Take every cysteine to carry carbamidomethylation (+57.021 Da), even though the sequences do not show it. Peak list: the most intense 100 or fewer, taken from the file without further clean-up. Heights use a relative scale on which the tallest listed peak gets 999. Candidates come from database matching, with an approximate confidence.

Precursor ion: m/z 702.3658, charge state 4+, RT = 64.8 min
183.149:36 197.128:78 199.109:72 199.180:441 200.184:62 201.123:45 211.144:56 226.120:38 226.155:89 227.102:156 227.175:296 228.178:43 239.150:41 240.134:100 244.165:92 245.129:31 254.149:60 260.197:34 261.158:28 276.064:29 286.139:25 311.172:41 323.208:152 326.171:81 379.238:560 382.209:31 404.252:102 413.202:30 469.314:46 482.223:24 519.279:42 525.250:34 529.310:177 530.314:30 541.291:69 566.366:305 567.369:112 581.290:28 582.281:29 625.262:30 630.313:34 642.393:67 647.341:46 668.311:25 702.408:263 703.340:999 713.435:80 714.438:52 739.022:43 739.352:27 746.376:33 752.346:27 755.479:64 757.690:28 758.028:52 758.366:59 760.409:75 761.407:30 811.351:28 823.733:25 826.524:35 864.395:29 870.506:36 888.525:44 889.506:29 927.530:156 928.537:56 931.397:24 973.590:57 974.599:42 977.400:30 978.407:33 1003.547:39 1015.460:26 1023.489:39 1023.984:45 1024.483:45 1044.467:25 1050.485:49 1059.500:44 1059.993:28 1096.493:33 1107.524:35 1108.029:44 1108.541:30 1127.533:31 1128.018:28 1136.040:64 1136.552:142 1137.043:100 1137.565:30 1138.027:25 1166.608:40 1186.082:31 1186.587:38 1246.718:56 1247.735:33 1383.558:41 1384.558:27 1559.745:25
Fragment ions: y2 260.20 | y4 404.25 | y5 519.28 | y6 647.34 | y7 760.41 | y8 888.53 | y9 1003.55 | y10 1166.61 | y18^2 1023.49 | y20^2 1107.52 | y21^2 1136.04 | y21^3 757.69 | b2 227.18 | y6-17 630.31 | y8-18 870.51 | y19-17^2 1050.49 | y21-17^2 1127.53 | a2 199.18 | GPA internal 226.12 | PVG internal 254.15 | a2 13C 200.18 | b2 13C 228.18 | y21^3 13C 758.03 | y21^3 13C2 758.37 | y7 13C 761.41 | y18^2 13C 1023.98 | y18^2 13C2 1024.48 | y20^2 13C 1108.03 | y21^2 13C 1136.55
Hits:
  LILPVGPAGGNQMLEQYDKLQDGSIK, carrying a sodium ion in place of a proton (+21.982 Da) at an undetermined site [very likely]
Source protein: Protein-L-isoaspartate(D-aspartate) O-methyltransferase (PCMT1, P22061); Residues: 179-204; Species: Homo sapiens

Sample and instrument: Peptides were generated by digestion with trypsin. Mass spectrometer Q Exactive, fragmentation HCD.